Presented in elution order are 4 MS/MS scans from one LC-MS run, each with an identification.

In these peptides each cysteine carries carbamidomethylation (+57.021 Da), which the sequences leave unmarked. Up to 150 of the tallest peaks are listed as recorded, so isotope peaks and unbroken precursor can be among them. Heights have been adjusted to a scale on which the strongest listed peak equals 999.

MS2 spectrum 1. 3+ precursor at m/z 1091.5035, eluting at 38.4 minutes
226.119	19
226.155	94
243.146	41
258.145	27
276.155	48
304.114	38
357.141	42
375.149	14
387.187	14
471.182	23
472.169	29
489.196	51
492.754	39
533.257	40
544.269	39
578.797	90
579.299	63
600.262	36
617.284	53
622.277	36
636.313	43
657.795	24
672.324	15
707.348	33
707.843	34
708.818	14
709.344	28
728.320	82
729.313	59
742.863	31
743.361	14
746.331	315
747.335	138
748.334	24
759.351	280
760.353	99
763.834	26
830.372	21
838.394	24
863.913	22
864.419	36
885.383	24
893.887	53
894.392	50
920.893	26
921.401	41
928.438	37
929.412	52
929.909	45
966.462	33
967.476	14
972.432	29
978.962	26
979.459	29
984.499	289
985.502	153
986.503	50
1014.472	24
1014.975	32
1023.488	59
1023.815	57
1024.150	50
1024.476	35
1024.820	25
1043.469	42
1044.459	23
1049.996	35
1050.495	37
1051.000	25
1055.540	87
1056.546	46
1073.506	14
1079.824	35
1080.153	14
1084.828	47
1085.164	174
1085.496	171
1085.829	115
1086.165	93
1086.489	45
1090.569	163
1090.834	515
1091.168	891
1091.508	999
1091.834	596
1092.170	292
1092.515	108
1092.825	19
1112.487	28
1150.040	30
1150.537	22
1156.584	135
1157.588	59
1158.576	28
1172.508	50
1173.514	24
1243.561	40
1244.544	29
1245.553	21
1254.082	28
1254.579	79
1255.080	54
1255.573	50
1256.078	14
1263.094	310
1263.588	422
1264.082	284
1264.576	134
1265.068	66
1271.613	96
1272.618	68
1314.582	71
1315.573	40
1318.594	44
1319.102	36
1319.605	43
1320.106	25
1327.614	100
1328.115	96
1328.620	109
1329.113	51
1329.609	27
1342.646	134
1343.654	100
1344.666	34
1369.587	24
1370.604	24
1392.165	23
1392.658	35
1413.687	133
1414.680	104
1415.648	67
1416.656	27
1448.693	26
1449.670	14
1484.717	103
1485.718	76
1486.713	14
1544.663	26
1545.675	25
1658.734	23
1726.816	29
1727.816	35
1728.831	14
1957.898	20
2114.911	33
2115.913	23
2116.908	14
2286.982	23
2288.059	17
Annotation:
276.16: y(2) +EK
533.26: y(4) +QE
759.35: y(6) +PE
984.50: y(8) +PK
492.75: y(8)++
1055.54: y(9) +A
1156.58: y(10) +T
578.80: y(10)++
1271.61: y(11) +D
636.31: y(11)++
1342.65: y(12) +A
1413.69: y(13) +A
707.35: y(13)++
1484.72: y(14) +A
742.86: y(14)++
1726.82: y(16) +NQ
863.91: y(16)++
928.44: y(17)++ +E
978.96: y(18)++ +T
1014.47: y(19)++ +A
1050.00: y(20)++ +A
1150.04: y(22)++ +AE
1263.09: y(24)++ +PE
1327.61: y(25)++ +E
1448.69: y(27)++ +NK
1023.49: y(29)+++ +TA
304.11: b(3) +SDT
375.15: b(4) +A
489.20: b(5) +N
617.28: b(6) +K
746.33: b(7) +E
972.43: b(9) +PE
1043.47: b(10) +A
1172.51: b(11) +E
1243.56: b(12) +A
622.28: b(12)++
1314.58: b(13) +A
657.80: b(13)++
1415.65: b(14) +T
1544.66: b(15) +E
1658.73: b(16) +N
893.89: b(17)++ +Q
929.41: b(18)++ +A
2114.91: b(21) +AAD
2286.98: b(23) +TA
258.15: y(2)-H2O
387.19: y(3)-H2O
1254.58: y(11)-NH3
1254.08: y(24)-H2O++
1318.59: y(25)-H2O++
357.14: b(4)-H2O
471.18: b(5)-H2O
472.17: b(5)-NH3
600.26: b(6)-NH3
728.32: b(7)-H2O
729.31: b(7)-NH3
763.83: b(15)-H2O++
885.38: b(17)-NH3++
920.89: b(18)-NH3++
1084.83: parent-H2O+++
1085.16: parent-NH3+++
1090.83: parent+++
226.16: internal PK
243.15: internal NK
579.30: y(10)++ iso1
707.84: y(13)++ iso1
743.36: y(14)++ iso1
747.34: b(7) iso1
748.33: b(7) iso2
760.35: y(6) iso1
864.42: y(16)++ iso1
894.39: b(17)++ iso1
921.40: b(18)-NH3++ iso1
929.91: b(18)++ iso1
979.46: y(18)++ iso1
985.50: y(8) iso1
986.50: y(8) iso2
1014.98: y(19)++ iso1
1023.82: y(29)+++ iso1
1024.15: y(29)+++ iso2
1024.48: y(29)+++ iso3
1050.50: y(20)++ iso1
1051.00: y(20)++ iso2
1056.55: y(9) iso1
1085.50: parent-NH3+++ iso1
1085.83: parent-NH3+++ iso2
1086.17: parent-NH3+++ iso3
1091.17: parent+++ iso1
1091.51: parent+++ iso2
1091.83: parent+++ iso3
1150.54: y(22)++ iso1
1157.59: y(10) iso1
1173.51: b(11) iso1
1255.57: y(11)-NH3 iso1
1263.59: y(24)++ iso1
1264.08: y(24)++ iso2
1264.58: y(24)++ iso3
1272.62: y(11) iso1
1319.10: y(25)-H2O++ iso1
1319.61: y(25)-H2O++ iso2
1320.11: y(25)-H2O++ iso3
1328.12: y(25)++ iso1
1328.62: y(25)++ iso2
1329.11: y(25)++ iso3
1343.65: y(12) iso1
1344.67: y(12) iso2
1414.68: y(13) iso1
1416.66: b(14) iso1
1485.72: y(14) iso1
1486.71: y(14) iso2
1545.68: b(15) iso1
1727.82: y(16) iso1
1728.83: y(16) iso2
2115.91: b(21) iso1
2116.91: b(21) iso2
Peptide candidates:
1. SDTANKEPEAEAATENQAAADTAPKPEQEEK as its M+2 isotope - 0.99

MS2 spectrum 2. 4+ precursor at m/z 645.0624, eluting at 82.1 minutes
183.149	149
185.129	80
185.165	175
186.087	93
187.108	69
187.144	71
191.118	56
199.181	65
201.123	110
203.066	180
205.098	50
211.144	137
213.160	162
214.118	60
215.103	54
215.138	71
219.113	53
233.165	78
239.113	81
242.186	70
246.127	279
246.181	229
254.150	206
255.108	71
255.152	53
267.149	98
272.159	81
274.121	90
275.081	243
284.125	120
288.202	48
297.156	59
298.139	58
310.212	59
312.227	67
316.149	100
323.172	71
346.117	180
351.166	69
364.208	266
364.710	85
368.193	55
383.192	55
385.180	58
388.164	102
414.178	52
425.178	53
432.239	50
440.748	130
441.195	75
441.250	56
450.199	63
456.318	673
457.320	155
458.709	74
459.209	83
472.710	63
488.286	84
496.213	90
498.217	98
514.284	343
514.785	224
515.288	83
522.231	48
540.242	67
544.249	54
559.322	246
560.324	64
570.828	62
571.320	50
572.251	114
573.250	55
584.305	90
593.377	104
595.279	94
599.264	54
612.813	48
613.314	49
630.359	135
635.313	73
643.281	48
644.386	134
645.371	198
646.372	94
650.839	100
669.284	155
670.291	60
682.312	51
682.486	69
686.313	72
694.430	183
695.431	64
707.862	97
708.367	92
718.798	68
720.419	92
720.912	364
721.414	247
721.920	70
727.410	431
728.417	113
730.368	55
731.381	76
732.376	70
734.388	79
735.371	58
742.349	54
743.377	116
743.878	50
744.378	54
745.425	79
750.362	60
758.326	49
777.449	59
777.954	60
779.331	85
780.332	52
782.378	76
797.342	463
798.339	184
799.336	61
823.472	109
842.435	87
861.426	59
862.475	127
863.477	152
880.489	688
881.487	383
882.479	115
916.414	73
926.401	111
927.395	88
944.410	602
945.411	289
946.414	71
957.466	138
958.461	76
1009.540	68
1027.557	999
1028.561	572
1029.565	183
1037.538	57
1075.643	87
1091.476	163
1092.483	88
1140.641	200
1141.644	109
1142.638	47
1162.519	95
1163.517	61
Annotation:
246.18: y(2) +VK
456.32: y(4) +PI
593.38: y(5) +H
694.43: y(6) +T
823.47: y(7) +E
880.49: y(8) +G
440.75: y(8)++
1027.56: y(9) +F
514.28: y(9)++
1140.64: y(10) +I
570.83: y(10)++
650.84: y(11)++ +C
707.86: y(12)++ +N
743.38: y(13)++ +A
203.07: b(2) +DS
540.24: b(5) +VTH
669.28: b(6) +E
797.34: b(7) +Q
944.41: b(8) +F
472.71: b(8)++
1091.48: b(9) +F
1162.52: b(10) +A
718.80: b(12)++ +NC
862.48: y(8)-H2O
432.24: y(8)-NH3++
1009.54: y(9)-H2O
284.13: b(3)-H2O
522.23: b(5)-H2O
779.33: b(7)-H2O
926.40: b(8)-H2O
916.41: a(8)
183.15: internal PI-CO
185.17: internal IV-CO
186.09: internal AN
187.11: internal SV
191.12: internal FA-CO
201.12: internal VT
205.10: internal FG
211.14: internal PI
213.16: internal IV
219.11: internal FA
239.11: internal TH
246.13: internal CI-CO
274.12: internal CI
275.08: internal NC
310.21: internal PIV
346.12: internal ANC
388.16: internal NCI
425.18: internal GETH
496.21: internal THEQ
441.25: y(8)++ iso1
457.32: y(4) iso1
514.79: y(9)++ iso1
515.29: y(9)++ iso2
670.29: b(6) iso1
695.43: y(6) iso1
708.37: y(12)++ iso1
743.88: y(13)++ iso1
744.38: y(13)++ iso2
780.33: b(7)-H2O iso1
798.34: b(7) iso1
799.34: b(7) iso2
863.48: y(8)-H2O iso1
881.49: y(8) iso1
945.41: b(8) iso1
946.41: b(8) iso2
1028.56: y(9) iso1
1029.57: y(9) iso2
1092.48: b(9) iso1
1141.64: y(10) iso1
1142.64: y(10) iso2
1163.52: b(10) iso1
Peptide candidates:
1. DSVTHEQFFANCIFGETHPIVK as its M+1 isotope - 0.99

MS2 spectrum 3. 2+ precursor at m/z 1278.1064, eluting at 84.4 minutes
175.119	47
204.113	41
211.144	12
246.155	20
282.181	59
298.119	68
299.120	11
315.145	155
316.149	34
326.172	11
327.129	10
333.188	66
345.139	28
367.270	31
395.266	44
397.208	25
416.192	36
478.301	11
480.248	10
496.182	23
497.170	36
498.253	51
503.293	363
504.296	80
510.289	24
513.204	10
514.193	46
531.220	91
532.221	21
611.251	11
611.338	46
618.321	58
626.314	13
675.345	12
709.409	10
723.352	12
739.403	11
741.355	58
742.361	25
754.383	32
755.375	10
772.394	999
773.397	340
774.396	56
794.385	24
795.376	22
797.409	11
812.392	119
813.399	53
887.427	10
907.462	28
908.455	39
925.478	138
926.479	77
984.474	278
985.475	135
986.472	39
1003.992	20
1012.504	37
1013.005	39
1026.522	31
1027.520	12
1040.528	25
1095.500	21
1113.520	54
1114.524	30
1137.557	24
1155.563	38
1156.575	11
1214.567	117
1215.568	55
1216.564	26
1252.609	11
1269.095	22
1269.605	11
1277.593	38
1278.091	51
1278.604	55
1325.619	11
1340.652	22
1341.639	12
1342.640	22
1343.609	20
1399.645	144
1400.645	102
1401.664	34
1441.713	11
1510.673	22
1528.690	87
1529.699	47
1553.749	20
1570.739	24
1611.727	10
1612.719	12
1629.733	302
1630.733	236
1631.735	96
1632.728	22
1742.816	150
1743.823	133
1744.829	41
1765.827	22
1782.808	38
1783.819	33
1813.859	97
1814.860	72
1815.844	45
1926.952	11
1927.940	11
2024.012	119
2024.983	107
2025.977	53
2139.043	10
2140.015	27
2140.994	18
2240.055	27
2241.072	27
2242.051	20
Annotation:
175.12: y(1) +R
246.16: y(2) +A
333.19: y(3) +S
503.29: y(5) +GI
618.32: y(6) +N(deam)
675.35: y(7) +G
772.39: y(8) +P
887.43: y(9) +D
984.47: y(10) +P
1113.52: y(11) +E
1214.57: y(12) +T
1342.64: y(13) +Q
1399.65: y(14) +G
1528.69: y(15) +E
1629.73: y(16) +T
1742.82: y(17) +I
1813.86: y(18) +A
1926.95: y(19) +L
2024.01: y(20) +P
1012.50: y(20)++
2139.04: y(21) +D
2240.06: y(22) +T
315.15: b(2) +WQ
416.19: b(3) +T
531.22: b(4) +D
741.36: b(6) +PL
812.39: b(7) +A
925.48: b(8) +I
1026.52: b(9) +T
1155.56: b(10) +E
1340.65: b(12) +GQ
1441.71: b(13) +T
1570.74: b(14) +E
1782.81: b(16) +PD
754.38: y(8)-H2O
755.38: y(8)-NH3
1095.50: y(11)-H2O
1510.67: y(15)-H2O
1611.73: y(16)-H2O
1612.72: y(16)-NH3
1003.99: y(20)-NH3++
298.12: b(2)-NH3
513.20: b(4)-H2O
514.19: b(4)-NH3
611.25: b(5)-NH3
723.35: b(6)-H2O
794.39: b(7)-H2O
795.38: b(7)-NH3
907.46: b(8)-H2O
908.46: b(8)-NH3
1137.56: b(10)-H2O
1269.10: parent-NH3++
211.14: internal PL
282.18: internal PLA
326.17: internal DPL
327.13: internal PGN(deam)G
345.14: internal QTD
395.27: internal PLAI
397.21: internal DPLA
299.12: b(2)-NH3 iso1
316.15: b(2) iso1
504.30: y(5) iso1
532.22: b(4) iso1
742.36: b(6) iso1
773.40: y(8) iso1
774.40: y(8) iso2
813.40: b(7) iso1
926.48: b(8) iso1
985.48: y(10) iso1
986.47: y(10) iso2
1013.01: y(20)++ iso1
1027.52: b(9) iso1
1114.52: y(11) iso1
1156.58: b(10) iso1
1215.57: y(12) iso1
1216.56: y(12) iso2
1269.61: parent-NH3++ iso1
1400.65: y(14) iso1
1529.70: y(15) iso1
1630.73: y(16) iso1
1631.74: y(16) iso2
1632.73: y(16) iso3
1743.82: y(17) iso1
1744.83: y(17) iso2
1783.82: b(16) iso1
1814.86: y(18) iso1
1927.94: y(19) iso1
2241.07: y(22) iso1
Peptide candidates:
1. WQTDPLAITEGQTEPDPGN(deam)GISAR as its M+1 isotope - 0.90

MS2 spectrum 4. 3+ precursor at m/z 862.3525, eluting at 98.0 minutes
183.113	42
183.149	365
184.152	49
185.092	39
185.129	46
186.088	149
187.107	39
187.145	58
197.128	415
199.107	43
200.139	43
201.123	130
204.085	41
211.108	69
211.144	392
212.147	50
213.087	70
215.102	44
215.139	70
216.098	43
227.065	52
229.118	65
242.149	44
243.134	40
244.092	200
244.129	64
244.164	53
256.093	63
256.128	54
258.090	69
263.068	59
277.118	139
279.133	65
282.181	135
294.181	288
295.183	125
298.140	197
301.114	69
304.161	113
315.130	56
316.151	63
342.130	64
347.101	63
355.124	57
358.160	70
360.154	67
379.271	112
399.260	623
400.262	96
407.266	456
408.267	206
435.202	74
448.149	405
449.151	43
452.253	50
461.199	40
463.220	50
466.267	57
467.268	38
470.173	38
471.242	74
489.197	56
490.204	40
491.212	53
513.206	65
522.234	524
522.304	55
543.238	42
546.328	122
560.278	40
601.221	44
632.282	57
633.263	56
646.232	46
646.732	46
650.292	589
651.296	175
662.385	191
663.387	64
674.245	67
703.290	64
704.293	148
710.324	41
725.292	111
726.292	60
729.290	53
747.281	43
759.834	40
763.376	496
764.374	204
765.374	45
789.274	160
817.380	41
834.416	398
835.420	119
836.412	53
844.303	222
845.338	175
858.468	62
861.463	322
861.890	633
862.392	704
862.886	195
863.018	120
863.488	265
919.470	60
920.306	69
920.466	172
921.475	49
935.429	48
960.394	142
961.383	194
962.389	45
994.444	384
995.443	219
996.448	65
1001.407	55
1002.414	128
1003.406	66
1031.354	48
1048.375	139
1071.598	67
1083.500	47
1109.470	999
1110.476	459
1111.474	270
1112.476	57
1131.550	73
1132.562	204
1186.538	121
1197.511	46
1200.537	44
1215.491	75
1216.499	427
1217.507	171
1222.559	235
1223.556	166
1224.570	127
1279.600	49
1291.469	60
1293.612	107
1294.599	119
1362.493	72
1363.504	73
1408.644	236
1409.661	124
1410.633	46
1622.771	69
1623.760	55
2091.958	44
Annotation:
304.16: y(2) +ER
435.20: y(3) +M
522.23: y(4) +S
650.29: y(5) +Q
763.38: y(6) +I
834.42: y(7) +A
994.44: y(8) +C
1109.47: y(9) +D
1222.56: y(10) +I
186.09: b(2) +NA
301.11: b(3) +D
448.15: b(4) +M(ox)
674.25: b(6) +PE
789.27: b(7) +D
920.31: b(8) +M
1048.38: b(9) +Q
1362.49: b(12) +QDA
632.28: y(5)-H2O
633.26: y(5)-NH3
817.38: y(7)-NH3
759.83: y(13)-H2O++
315.13: internal QDA
342.13: internal PED
347.10: internal DCA
729.29: internal PEDMQQ
449.15: b(4) iso1
651.30: y(5) iso1
764.37: y(6) iso1
765.37: y(6) iso2
835.42: y(7) iso1
995.44: y(8) iso1
996.45: y(8) iso2
1110.48: y(9) iso1
1111.47: y(9) iso2
1112.48: y(9) iso3
1223.56: y(10) iso1
1363.50: b(12) iso1
Peptide candidates:
1. NADM(ox)PEDMQQDAIDCAIQSMER as its M+1 isotope - 0.99

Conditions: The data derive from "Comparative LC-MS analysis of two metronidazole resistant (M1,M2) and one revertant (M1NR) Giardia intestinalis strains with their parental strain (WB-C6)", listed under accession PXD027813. Organism(s): Giardia lamblia ATCC 50803. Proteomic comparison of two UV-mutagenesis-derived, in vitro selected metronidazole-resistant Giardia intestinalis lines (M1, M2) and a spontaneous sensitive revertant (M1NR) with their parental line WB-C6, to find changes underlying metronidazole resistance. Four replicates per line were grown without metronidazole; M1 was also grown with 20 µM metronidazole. Trophozoites grown to 80% confluence in TYI-S-33, PBS-washed pellets lysed in octyl glucopyranoside/6 M urea, reduced, alkylated, on-filter trypsin digest; label-free 150 min C18 reversed-phase gradient on Q Exactive Plus Orbitrap. Sample details: material: trophozoite cells; medium: TYI-S-33; strain: WB-C6; genotype: parental, metronidazole sensitive. Protease used: trypsin. Instrument: Q Exactive Plus; fragmentation: HCD.